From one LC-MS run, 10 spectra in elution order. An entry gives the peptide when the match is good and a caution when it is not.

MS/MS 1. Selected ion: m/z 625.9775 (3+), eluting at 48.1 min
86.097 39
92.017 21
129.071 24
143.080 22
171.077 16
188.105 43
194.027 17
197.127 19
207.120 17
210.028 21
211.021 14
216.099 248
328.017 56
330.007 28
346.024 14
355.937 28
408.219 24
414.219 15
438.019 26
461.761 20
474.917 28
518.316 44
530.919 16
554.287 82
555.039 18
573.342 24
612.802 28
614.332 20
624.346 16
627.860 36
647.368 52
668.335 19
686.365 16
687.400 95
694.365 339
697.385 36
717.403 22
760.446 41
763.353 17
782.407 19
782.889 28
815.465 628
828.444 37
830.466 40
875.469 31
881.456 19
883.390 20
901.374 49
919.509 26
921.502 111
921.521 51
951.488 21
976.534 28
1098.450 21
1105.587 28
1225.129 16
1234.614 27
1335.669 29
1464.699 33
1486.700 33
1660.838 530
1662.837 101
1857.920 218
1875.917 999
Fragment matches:
* 1875.917 = p
* 1660.838 = y15
* 216.099 = b2
* 647.368 = y6
* 188.105 = a2
* 760.446 = y7
* 86.097 = immonium L/I
* 1464.699 = y13
* 875.469 = y8
* 1335.669 = y12
* 1105.587 = y10
* 976.534 = y9
* 1234.614 = y11
* 1098.450 = b10-H2O
* 668.335 = y12 2+
* 782.407 = y14 2+
* 881.456 = y16 2+
Proposed sequence: NTPVETEETDIETAKAK
Match confidence: high

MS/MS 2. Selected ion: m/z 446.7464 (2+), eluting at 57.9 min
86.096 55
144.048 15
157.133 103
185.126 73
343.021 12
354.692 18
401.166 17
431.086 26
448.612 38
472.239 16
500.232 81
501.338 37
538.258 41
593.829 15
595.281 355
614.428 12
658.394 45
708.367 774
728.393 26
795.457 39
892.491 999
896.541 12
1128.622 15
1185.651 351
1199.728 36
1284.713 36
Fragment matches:
* 708.367 = y6
* 595.281 = y5
* 157.133 = a2
* 185.126 = b2
* 86.096 = immonium L/I
* 538.258 = y4
* 354.692 = y6 2+
Proposed sequence: AILGSFER
Match confidence: fairly high

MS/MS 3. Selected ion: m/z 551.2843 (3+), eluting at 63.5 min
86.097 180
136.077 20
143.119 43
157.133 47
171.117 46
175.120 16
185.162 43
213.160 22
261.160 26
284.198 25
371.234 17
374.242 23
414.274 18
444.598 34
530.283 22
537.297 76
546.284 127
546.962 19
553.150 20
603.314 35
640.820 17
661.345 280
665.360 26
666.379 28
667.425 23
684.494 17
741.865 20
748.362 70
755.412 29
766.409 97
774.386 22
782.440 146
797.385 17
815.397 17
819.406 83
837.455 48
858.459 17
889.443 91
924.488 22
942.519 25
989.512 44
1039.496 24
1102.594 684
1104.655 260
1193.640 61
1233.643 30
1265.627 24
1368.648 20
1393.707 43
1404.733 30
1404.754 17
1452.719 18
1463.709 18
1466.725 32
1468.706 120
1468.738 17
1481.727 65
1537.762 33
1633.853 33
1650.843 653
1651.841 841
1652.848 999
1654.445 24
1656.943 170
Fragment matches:
* 1652.848 = p iso1
* 1651.841 = p
* 86.097 = immonium L/I
* 766.409 = y6
* 537.297 = y4
* 1481.727 = y14
* 837.455 = y7
* 171.117 = b2
* 143.119 = a2
* 261.160 = y2
* 665.360 = y5
* 284.198 = b3
* 1039.496 = y9
* 374.242 = y3
* 924.488 = y8
* 1368.648 = y13
* 136.077 = immonium Y
* 1463.709 = y14-H2O
* 371.234 = b4
* 815.397 = b9
* 797.385 = b9-H2O
Proposed sequence: GILSGGQDSATQYLNK
Match confidence: fairly high

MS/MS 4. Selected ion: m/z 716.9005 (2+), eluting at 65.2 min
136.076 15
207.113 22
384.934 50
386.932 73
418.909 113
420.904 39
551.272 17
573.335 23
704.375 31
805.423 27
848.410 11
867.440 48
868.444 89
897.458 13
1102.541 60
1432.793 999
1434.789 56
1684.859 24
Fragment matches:
* 1432.793 = p
* 805.423 = y7
* 136.076 = immonium Y
Proposed sequence: SASIRIPYVSSPR
Match confidence: low

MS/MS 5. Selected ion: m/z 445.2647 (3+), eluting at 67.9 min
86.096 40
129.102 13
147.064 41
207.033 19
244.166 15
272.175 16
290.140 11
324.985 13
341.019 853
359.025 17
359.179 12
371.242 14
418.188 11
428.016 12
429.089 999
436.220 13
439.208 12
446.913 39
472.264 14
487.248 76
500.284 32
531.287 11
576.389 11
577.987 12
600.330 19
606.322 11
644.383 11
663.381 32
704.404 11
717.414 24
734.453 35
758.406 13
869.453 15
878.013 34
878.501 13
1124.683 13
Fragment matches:
* 487.248 = y5
* 86.096 = immonium L/I
* 734.453 = b7
* 600.330 = y6
* 244.166 = y2
* 129.102 = y1-H2O
* 758.406 = y8
* 576.389 = b5
Proposed sequence: HLIVISAIGADPK
Match confidence: fairly high
Alternative assignments: HLIVISALGADPK - very low
The sequence fits with Ile and with Leu.

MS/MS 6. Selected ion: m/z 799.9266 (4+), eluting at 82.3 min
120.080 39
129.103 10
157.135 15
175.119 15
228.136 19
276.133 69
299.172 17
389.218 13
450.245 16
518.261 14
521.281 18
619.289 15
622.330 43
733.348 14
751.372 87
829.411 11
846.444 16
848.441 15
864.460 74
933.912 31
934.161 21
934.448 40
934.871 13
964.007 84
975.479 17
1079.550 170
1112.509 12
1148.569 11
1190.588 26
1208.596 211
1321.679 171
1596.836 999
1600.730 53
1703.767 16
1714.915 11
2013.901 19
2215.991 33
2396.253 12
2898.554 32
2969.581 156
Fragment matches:
* 2969.581 = y26
* 964.007 = y16 2+
* 120.080 = immonium F
* 2898.554 = y25
* 228.136 = b2
* 299.172 = b3
* 450.245 = y7-NH3 2+
* 848.441 = y22 3+
* 175.119 = y1
* 2396.253 = y21
* 1714.915 = y14
Proposed sequence: VQAVQQFGGNIKPDQLPAELFEEQAKRR
Match confidence: fairly high
Another precursor seems to contribute: FQIESQIETAFQR/2 at m/z 798.91, with b2 276.133, b3 389.218, b4 518.261, y4 521.281, y5 622.330, b6 733.348, y6 751.372, y7 864.460, b8 975.479, y9 1079.550, y10 1208.596, y11 1321.679

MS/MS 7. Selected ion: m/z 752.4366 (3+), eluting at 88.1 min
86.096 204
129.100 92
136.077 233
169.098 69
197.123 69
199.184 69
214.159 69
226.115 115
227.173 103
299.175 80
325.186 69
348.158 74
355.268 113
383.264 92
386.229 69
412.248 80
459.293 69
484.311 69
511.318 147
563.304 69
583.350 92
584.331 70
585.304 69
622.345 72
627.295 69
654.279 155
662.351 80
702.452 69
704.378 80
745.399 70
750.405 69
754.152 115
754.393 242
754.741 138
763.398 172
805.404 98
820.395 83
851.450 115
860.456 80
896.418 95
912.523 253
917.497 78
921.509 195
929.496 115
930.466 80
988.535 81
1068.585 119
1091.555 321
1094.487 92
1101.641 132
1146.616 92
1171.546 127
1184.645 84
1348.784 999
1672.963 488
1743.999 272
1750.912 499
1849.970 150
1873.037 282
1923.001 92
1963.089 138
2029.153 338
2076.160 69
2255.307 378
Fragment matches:
* 1348.784 = y12
* 1672.963 = y15
* 2255.307 = p
* 2029.153 = y19
* 1873.037 = y17
* 1743.999 = y16
* 86.096 = immonium L/I
* 355.268 = a4
* 227.173 = b2
* 383.264 = b4
* 583.350 = b6
* 199.184 = a2
* 325.186 = int. PQV
Proposed sequence: LLGVEAPQVPTFASLKDKLTK
Match confidence: fairly high

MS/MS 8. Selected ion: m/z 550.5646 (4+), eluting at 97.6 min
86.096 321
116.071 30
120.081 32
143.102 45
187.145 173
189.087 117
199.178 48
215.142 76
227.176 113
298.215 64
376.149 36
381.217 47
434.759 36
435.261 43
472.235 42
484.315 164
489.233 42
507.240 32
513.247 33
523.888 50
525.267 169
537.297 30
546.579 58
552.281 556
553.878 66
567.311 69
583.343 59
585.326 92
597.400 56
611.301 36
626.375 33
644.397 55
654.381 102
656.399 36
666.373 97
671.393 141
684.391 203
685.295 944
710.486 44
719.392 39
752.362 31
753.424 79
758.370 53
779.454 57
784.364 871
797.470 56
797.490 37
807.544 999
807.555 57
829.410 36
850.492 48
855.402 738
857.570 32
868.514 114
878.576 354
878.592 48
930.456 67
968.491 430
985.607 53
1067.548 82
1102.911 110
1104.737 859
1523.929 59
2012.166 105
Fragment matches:
* 86.096 = immonium L/I
* 189.087 = b2
* 644.397 = y5
* 985.607 = y8
Proposed sequence: STPDYLPALQKELVEVIRK
Match confidence: low

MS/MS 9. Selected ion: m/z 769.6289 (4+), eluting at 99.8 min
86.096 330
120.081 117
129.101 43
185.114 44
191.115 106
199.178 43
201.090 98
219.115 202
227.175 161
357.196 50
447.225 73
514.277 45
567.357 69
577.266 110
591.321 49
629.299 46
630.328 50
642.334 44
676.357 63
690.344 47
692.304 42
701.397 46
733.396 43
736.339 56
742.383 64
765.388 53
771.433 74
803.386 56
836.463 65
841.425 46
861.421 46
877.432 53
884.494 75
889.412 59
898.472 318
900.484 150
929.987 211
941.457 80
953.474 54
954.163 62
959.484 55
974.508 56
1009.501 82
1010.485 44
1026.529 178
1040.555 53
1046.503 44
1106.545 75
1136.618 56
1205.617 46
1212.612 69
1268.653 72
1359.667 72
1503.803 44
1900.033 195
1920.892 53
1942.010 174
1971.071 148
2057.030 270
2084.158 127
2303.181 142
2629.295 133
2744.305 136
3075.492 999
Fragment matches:
* 3075.492 = p
* 86.096 = immonium L/I
* 898.472 = y8
* 219.115 = b2
* 1026.529 = y9
* 2744.305 = y23
* 2629.295 = y22
* 120.081 = immonium F
* 191.115 = a2
* 1009.501 = y9-NH3
* 447.225 = b4
* 1359.667 = y11
* 1212.612 = y10
* 742.383 = y6
* 629.299 = y5
* 514.277 = y4
Proposed sequence: AFLDPFQPQKADETQFWQGVLDTTHR
Match confidence: fairly high
Another precursor seems to contribute: EAVFPFAKFPGVDPILGPEM(+15.99)K/3 at m/z 769.07, with y5 577.266, y6 690.344, y8 900.484, y12 1268.653

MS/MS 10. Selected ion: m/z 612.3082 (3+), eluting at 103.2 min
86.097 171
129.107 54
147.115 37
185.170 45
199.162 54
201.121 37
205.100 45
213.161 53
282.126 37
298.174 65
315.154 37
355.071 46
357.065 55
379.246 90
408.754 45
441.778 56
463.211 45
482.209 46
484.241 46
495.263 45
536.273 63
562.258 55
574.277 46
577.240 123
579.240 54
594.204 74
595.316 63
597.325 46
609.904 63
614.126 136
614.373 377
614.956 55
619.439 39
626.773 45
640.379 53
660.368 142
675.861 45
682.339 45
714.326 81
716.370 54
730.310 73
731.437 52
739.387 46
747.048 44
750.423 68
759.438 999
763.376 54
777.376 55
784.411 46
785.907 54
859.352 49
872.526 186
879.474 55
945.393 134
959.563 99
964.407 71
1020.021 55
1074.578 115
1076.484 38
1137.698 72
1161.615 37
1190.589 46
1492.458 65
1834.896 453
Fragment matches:
* 759.438 = y6
* 872.526 = y7
* 86.097 = immonium L/I
* 660.368 = y5
* 945.393 = b9-H2O
* 577.240 = b5
* 1074.578 = y9
* 959.563 = y8
* 463.211 = b4
* 1076.484 = b10
* 1161.615 = y10
* 147.115 = y1
Proposed sequence: MAM(+15.99)LNPSDSIVDWVLK
Match confidence: low
Alternative assignments: M(+15.99)AMLNPSDSIVDWVLK - low
Same sequence; the site is what is uncertain.

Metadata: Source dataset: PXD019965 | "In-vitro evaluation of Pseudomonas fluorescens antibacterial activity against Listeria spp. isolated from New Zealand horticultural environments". Organism(s): Pseudomonas fluorescens. Sample details: material: cells; medium: BHI broth; time: 24 h growth; extract: whole-cell lysate, tryptic digest. Digestion was done with trypsin. The data come from TripleTOF 6600.